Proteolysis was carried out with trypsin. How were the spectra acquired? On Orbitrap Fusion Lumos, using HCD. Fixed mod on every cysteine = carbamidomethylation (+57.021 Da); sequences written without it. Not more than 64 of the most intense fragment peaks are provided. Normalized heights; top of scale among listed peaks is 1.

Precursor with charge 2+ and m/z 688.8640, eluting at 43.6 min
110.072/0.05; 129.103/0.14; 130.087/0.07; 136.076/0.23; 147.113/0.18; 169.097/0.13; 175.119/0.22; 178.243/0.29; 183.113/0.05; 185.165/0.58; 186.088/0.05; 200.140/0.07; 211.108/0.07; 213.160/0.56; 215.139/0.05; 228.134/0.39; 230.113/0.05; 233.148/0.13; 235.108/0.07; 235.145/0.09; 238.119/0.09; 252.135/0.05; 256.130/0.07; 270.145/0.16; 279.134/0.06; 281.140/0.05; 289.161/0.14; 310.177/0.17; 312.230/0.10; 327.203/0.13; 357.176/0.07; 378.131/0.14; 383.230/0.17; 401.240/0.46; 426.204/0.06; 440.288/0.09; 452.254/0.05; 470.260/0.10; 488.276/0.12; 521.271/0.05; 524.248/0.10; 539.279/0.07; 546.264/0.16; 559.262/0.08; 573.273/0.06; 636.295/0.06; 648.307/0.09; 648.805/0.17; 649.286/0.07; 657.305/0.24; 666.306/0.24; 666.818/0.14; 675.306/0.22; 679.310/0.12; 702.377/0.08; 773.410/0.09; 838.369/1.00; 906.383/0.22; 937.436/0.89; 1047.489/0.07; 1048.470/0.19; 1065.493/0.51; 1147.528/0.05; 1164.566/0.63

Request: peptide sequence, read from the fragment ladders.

The uncharged mass of the precursor at m/z 688.8640 (2+) is 1375.713 Da.

y ladder as read from the C-terminus, with water plus a proton (19.018) as the base:
y1 175.119: +156.101 = R
y2 289.161: +114.042 = N
y4 546.264: +257.103 = a gap, perhaps A + W, or C(+57.02) + P, or E + Q
y5 675.306: +129.042 = E
y6 838.369: +163.063 = Y
y7 937.436: +99.067 = V
y8 1065.493: +128.057 = Q
y9 1164.566: +99.073 = V
Gap between the last y ion and the whole peptide (MH+): 212.15 = a gap, perhaps L/I + V

b ions read from the N-terminal end; the starting point is a proton (1.007):
b2 213.160: +212.153 = a gap, perhaps L/I + V
b3 312.230: +99.070 = V
b4 440.288: +128.058 = Q

Together the steps give (212.153 Da)VQVYE(257.103 Da)NR, with each open stretch written as its mass.

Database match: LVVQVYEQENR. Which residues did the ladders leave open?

Gap 212.153 -> LV (212.152)
Gap 257.103 -> QE (257.101)
The whole peptide comes to 1375.710 Da, against 1375.713 measured.

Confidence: 99%
What each peak is: [(136.076, "immonium Y"), (175.119, "y(1)"), (185.165, "a(2)"), (200.140, "internal VQ-CO"), (213.160, "b(2)"), (228.134, "internal VQ"), (289.161, "y(2)"), (312.230, "b(3)"), (327.203, "internal VVQ"), (440.288, "b(4)"), (524.248, "y(8)-H2O++"), (546.264, "y(4)"), (675.306, "y(5)"), (838.369, "y(6)"), (937.436, "y(7)"), (1047.489, "y(8)-H2O"), (1048.470, "y(8)-NH3"), (1065.493, "y(8)"), (1147.528, "y(9)-NH3"), (1164.566, "y(9)")]